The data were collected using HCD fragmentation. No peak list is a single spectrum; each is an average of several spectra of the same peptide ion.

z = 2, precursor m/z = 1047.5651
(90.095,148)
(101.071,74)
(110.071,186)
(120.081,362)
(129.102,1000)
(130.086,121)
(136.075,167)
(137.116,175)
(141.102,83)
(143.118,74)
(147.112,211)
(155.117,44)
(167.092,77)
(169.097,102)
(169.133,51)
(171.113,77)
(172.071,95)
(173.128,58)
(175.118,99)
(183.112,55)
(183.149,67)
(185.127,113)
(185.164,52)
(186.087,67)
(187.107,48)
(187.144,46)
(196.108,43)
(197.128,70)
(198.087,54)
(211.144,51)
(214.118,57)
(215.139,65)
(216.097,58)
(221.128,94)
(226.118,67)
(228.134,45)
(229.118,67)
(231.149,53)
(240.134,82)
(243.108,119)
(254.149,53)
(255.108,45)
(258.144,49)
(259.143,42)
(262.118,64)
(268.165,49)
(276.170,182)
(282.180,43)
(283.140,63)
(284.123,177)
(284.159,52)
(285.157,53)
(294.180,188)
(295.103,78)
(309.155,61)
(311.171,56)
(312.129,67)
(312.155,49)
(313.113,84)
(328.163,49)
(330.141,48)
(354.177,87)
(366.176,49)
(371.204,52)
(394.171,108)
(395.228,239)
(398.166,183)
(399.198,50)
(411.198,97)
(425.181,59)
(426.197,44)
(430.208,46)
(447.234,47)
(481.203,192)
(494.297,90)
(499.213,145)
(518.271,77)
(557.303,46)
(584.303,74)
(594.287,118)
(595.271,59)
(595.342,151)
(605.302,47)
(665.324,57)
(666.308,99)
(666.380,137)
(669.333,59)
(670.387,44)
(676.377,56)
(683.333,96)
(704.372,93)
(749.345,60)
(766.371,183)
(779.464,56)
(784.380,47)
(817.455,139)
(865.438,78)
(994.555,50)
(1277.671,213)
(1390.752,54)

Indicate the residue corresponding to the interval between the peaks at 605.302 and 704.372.
The observed gap, 99.070, agrees with the residue mass of valine (V), 99.068.

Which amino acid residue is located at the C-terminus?
Lysine, written K.

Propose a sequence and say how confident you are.
  FKGNASVLPADNTLATVTFK (confident)

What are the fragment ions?
  129.102 y(1)-H2O
  120.081 F immonium
  395.228 y(3)
  1277.671 y(12)
  147.112 y(1)
  294.180 y(2)
  398.166 PADN internal
  276.170 b(2)
  284.123 PAD internal
  595.342 y(5)
  499.213 PADNT internal
  817.455 b(8)
  666.380 y(6)
  130.086 y(1)-NH3
  243.108 GNA internal
  704.372 b(7)
  494.297 y(4)
  240.134 ASV-H2O internal
  518.271 b(5)
  676.377 a(7)
  779.464 y(7)
  1390.752 y(13)
  371.204 KGNA internal
  994.555 y(9)
  258.144 ASV internal
  330.141 GNAS internal
  605.302 b(6)
  447.234 b(4)
  430.208 b(4)-NH3
  282.180 LPA internal
  259.143 b(2)-NH3

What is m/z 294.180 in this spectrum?
m/z 294.180 is due to y(2), that is, the last 2 residues (FK), charge 1+.